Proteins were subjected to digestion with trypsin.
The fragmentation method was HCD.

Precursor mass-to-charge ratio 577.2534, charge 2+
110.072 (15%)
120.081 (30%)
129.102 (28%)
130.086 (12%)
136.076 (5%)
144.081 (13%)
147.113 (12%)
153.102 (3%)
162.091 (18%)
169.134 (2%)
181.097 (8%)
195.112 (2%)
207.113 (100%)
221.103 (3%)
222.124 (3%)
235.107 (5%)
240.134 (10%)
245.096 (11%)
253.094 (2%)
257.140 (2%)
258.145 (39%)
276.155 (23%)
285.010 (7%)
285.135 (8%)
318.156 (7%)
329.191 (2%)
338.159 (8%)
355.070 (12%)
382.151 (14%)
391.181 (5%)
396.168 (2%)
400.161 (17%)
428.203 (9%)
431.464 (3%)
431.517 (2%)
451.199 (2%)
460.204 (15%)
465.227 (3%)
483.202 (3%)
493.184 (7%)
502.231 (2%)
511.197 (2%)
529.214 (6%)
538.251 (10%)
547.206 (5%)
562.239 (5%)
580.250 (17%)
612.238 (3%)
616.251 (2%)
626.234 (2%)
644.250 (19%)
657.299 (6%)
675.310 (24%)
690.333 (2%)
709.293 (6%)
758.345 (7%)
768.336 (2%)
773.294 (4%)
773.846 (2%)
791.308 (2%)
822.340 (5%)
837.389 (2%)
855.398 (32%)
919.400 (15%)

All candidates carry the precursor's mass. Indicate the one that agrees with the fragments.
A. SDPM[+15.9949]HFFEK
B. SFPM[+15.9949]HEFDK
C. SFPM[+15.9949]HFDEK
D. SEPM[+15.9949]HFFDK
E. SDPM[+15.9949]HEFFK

C - SFPM[+15.9949]HFDEK.

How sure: near certain
Fragment annotation: 207.11: a2, 258.15: y2-H2O, 855.40: y7-CH4SO, 120.08: Imm-F, 129.10: y1-H2O, 675.31: y5, 276.16: y2, 644.25: int(PM[+15.9949]HFD), 400.16: int(HFD), 110.07: Imm-H, 460.20: y7^2, 919.40: y7, 382.15: int(PM[+15.9949]H), 147.11: y1, 130.09: y1-NH3, 245.10: int(PM[+15.9949]), 538.25: y4, 428.20: y7-CH4SO^2, 285.14: int(HF), 338.16: y5^2, 758.35: y6-CH4SO, 657.30: y5-H2O, 391.18: y3, 235.11: b2, 822.34: y6, 773.29: int(PM[+15.9949]HFDE), 451.20: y7-H2O^2, 257.14: int(HF-CO), 616.25: b5